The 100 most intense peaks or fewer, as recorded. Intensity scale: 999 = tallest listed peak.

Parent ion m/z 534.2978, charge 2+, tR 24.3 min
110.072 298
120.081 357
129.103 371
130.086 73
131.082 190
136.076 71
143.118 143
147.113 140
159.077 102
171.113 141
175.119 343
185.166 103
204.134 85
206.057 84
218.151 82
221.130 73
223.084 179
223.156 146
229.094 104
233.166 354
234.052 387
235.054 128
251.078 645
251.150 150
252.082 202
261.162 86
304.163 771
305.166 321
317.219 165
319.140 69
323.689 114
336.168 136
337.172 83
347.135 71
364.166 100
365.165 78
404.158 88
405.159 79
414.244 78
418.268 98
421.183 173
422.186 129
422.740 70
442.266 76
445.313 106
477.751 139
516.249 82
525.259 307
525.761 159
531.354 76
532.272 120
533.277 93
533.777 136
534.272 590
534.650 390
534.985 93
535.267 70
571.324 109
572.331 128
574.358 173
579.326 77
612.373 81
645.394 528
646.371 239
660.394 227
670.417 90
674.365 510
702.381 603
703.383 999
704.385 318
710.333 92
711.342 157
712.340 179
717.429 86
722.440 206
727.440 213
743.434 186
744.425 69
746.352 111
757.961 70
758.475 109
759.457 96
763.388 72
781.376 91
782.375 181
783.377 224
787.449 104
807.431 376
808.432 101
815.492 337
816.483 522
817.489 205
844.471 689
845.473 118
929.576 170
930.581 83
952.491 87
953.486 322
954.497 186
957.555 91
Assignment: LFM[Oxidation]EITVAK
Confidence: 90%
PTMs: oxidation on M3
Chemical formula: C49H82N10O14S
Explained intensity: 14%
Bonds covered: 8 of 8
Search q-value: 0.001
Order not fixed by the main ion series: none
Annotation:
mz,ion
120.081,imm(F)
129.103,y(1)-H2O
130.086,y(1)-NH3
147.113,y(1)
218.151,y(2)
233.166,a(2)
261.162,b(2)
317.219,y(3)
418.268,y(4)
477.751,y(8)++
531.354,y(5)
660.394,y(6)
743.434,y(7)-CH4SO
807.431,y(7)
808.432,y(7) 13C

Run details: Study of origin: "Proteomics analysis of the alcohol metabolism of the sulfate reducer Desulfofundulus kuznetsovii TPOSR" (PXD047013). The sample comes from Desulfofundulus sp. TPOSR. Experimental condition: strain: TPOSR (DSM 110707); genome: GCF_011393055.1; material: cells; treatment: lactate (20 mM) as electron donor; time: mid-exponential phase. Proteolysis was carried out with trypsin. Acquisition details: instrument Orbitrap Exploris 480, fragmentation HCD.